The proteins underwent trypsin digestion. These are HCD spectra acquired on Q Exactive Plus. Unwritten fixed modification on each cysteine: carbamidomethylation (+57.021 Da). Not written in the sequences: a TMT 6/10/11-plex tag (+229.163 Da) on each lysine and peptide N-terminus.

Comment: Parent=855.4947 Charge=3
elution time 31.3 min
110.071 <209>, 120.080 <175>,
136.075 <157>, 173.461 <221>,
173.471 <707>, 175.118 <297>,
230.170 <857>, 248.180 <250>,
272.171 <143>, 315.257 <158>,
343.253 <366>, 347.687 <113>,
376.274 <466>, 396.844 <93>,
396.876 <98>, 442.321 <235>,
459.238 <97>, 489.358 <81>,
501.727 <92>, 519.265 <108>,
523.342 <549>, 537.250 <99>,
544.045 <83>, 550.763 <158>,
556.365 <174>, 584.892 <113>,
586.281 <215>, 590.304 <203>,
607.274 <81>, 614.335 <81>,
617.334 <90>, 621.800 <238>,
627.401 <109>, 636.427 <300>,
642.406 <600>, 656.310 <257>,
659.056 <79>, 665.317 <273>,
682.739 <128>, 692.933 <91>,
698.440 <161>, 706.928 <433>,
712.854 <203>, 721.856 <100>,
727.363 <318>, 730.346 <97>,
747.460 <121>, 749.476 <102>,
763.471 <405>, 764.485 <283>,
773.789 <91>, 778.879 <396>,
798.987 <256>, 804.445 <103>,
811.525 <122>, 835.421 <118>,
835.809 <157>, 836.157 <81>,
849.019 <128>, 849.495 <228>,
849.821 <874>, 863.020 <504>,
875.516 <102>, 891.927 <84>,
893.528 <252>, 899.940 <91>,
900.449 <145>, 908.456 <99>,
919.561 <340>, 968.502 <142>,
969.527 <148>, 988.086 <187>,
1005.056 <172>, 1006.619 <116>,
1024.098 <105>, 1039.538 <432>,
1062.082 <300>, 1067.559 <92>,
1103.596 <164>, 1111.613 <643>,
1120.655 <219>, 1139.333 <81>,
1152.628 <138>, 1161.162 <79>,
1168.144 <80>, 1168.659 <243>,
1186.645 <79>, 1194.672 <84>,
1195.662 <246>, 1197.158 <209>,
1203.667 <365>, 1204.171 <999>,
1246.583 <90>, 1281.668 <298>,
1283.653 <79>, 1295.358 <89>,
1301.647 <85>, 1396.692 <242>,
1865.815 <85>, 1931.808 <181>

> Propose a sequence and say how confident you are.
{"LVNAALKDEIAQIHAWSAR": "99%"}

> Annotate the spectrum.
H immonium: 110.071
y1: 175.118
intact tag: 230.170
a1: 315.257
b1: 343.253
b2: 442.321
y4: 519.265
b3: 556.365
b7(2+): 584.892
y5: 590.304
b4: 627.401
b8(2+): 642.406
b5: 698.440
b9(2+): 706.928
y6: 727.363
b10(2+): 763.471
b11(2+): 798.987
b6: 811.525
p-H2O(3+): 849.495
p-NH3(3+): 849.821
b12(2+): 863.020
b13(2+): 919.561
y8: 968.502
y15(2+): 969.527
b14(2+): 988.086
y16(2+): 1005.056
y9: 1039.538
y17(2+): 1062.082
y18(2+): 1111.613
y10: 1152.628
y11: 1281.668
y12: 1396.692